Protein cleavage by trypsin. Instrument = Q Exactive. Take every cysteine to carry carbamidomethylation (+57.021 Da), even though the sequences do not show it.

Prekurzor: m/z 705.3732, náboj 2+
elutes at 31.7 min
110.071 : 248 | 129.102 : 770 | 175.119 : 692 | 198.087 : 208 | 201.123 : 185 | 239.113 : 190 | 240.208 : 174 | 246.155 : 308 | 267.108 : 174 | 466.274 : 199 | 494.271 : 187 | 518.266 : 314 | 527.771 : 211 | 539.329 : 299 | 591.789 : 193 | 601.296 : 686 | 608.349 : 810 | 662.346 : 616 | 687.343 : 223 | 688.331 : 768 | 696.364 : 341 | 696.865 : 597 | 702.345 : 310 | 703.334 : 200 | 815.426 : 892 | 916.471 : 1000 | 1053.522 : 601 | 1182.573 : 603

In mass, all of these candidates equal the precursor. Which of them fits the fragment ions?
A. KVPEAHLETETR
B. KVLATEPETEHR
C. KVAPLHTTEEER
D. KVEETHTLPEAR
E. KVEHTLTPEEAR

E

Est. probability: 99%
Assignments:
immonium H: 110.071
y1: 175.119
internal HT: 239.113
y2: 246.155
internal EH: 267.108
a4: 466.274
b4: 494.271
y9-H2O 2+: 518.266
y10 2+: 591.789
y5: 601.296
precursor-H2O 2+: 696.364
precursor-NH3 2+: 696.865
y6: 702.345
y7: 815.426
y8: 916.471
y9: 1053.522
y10: 1182.573